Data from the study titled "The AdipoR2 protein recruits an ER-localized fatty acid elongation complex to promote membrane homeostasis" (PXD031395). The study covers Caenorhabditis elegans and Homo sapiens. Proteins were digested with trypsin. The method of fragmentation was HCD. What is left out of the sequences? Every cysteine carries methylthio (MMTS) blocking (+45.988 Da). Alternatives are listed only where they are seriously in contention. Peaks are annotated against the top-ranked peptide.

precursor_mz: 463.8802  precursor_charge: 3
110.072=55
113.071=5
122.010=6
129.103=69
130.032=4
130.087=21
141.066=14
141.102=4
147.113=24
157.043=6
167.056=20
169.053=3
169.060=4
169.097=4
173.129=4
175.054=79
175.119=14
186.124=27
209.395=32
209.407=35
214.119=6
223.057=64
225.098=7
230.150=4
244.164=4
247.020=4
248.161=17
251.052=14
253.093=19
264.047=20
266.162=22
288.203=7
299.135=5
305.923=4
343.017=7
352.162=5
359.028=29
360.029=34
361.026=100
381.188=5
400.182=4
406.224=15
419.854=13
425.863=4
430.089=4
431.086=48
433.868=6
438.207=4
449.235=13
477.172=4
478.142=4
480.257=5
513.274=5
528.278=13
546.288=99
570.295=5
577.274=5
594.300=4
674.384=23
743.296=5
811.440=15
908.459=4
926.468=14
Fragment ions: y1 +K (147.113) | y2 +T (248.161) | y4 +SN (449.235) | y5 +P (546.288) | y6 +K (674.384) | y7 +H (811.440) | y7++ (406.224) | y8 +D (926.468) | y9++ +V (513.274) | y10++ +N (570.295) | b2 +TC (251.052) | y1-H2O (129.103) | y1-NH3 (130.087) | y2-H2O (230.150) | y5-H2O (528.278) | y8-H2O (908.459) | a2 (223.057) | internal PSN (299.135) | internal VDH (352.162) | internal DHK (381.188) | internal PSNT (400.182) | internal CNVD (478.142) | internal VDHK (480.257) | Imm-H (110.072)
Proposed peptide: TCNVDHKPSNTK
How sure: 99%
Modified residues: only the fixed ones | Calculated monoisotopic mass: 1388.6177 Da | Error: +0.8 ppm | Bond coverage: 9 of 11 | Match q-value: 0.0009 | Peptide ends: one end was not made by the enzyme | Order not fixed by the main ion series: T1-C2, S9-N10